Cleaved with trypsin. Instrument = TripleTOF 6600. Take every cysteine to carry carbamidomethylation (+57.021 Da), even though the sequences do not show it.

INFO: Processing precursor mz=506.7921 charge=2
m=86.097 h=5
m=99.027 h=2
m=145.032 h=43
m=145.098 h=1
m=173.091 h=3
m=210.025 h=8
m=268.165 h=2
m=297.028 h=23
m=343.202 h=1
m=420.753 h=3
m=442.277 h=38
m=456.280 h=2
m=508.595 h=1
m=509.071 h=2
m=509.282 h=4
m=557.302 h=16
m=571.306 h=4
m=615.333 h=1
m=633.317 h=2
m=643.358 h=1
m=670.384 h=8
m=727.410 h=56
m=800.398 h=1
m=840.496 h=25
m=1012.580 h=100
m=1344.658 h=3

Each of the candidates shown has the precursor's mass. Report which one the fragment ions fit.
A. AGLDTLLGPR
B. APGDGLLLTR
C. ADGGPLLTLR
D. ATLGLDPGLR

(D)
Ion matches (b and y): 2 for A, 0 for B, 0 for C and 10 for D.

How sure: firm
Peaks accounted for: imm L/I 86.10, a2 145.10, b2 173.09, b3-H2O 268.17, b4 343.20, y8++ 420.75, y4 442.28, b5 456.28, y5 557.30, b6 571.31, y6 670.38, y7 727.41, y8 840.50, p 1012.58